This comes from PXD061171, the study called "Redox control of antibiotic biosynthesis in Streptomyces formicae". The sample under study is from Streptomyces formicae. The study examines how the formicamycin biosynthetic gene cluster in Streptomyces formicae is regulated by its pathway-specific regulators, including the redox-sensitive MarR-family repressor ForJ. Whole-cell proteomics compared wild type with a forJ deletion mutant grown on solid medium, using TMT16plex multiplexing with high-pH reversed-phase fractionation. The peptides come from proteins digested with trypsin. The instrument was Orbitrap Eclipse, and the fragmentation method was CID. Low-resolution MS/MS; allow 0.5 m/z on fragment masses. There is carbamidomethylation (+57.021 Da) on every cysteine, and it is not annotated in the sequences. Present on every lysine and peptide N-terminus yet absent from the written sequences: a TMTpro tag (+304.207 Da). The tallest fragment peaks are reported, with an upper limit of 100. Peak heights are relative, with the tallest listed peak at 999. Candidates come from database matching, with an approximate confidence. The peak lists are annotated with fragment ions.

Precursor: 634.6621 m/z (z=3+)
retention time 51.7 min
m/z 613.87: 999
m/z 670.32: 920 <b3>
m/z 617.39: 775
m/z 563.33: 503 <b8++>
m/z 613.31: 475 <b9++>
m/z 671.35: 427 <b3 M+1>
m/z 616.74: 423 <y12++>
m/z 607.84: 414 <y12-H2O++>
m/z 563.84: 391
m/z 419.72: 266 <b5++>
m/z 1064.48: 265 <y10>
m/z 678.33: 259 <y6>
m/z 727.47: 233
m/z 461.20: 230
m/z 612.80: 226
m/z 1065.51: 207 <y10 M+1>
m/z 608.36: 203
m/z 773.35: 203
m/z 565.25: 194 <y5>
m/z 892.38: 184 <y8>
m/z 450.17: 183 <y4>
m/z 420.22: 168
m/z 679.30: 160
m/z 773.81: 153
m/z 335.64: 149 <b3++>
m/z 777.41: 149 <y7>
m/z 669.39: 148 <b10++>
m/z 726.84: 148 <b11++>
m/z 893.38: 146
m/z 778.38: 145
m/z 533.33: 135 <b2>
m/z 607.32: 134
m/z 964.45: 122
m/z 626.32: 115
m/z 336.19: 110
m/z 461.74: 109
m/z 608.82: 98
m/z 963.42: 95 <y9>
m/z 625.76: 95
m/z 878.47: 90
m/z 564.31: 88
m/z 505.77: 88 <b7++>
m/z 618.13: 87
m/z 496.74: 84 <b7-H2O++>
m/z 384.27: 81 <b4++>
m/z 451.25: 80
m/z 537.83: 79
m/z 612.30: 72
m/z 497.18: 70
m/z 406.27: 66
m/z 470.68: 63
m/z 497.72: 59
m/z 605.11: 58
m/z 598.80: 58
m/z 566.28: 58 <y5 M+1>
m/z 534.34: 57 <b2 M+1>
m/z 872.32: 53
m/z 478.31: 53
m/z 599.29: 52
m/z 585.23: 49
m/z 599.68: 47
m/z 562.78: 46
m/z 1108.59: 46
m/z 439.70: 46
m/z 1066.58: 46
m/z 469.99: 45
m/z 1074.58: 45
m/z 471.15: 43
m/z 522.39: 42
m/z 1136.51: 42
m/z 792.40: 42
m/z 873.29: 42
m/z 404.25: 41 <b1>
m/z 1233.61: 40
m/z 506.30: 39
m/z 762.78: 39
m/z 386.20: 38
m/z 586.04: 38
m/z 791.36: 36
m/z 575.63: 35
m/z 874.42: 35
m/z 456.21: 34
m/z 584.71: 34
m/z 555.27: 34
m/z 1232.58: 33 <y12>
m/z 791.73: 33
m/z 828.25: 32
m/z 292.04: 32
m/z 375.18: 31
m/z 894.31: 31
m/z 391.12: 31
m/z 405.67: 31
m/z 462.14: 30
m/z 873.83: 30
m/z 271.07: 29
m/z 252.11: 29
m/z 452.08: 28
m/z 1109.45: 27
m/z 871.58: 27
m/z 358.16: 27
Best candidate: VEHPATADVLDAM[Oxidation]GR [high]
Mods: oxidation on M13 | Molecular formula: C74[13C]7H133N21[15N]2O27S | Share of listed intensity explained: 45% | Bond coverage: 11 of 14 | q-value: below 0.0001 | Species: Streptomyces formicae